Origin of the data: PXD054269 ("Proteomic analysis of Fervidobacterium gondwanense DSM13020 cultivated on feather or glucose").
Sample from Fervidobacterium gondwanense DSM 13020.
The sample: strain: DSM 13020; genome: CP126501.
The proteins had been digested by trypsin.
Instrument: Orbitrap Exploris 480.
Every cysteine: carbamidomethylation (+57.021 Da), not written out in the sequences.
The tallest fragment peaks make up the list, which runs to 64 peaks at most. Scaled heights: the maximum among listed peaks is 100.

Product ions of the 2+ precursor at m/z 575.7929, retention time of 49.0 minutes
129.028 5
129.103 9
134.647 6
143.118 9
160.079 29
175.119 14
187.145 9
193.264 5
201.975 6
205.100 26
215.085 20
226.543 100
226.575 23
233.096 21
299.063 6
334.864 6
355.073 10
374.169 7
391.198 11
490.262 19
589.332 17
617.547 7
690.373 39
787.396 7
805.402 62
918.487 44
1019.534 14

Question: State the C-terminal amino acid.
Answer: Arginine, symbol R.

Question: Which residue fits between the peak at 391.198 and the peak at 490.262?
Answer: Difference 99.064, in line with valine (V) (residue mass 99.068).

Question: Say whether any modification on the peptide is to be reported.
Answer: None to report.

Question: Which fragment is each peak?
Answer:
175.119	y1
391.198	y3
490.262	y4
589.332	y5
690.373	y6
805.402	y7
918.487	y8
1019.534	y9
233.096	b2
374.169	y3-17
787.396	y7-18
215.085	b2-18
205.100	a2

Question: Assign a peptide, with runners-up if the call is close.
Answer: MTIDTVVSER
Match confidence: near certain, 99%
Next best: -

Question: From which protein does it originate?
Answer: Beta-glucosidase (SAMN02745226_00449, A0A1M7S474), residues 174 to 183.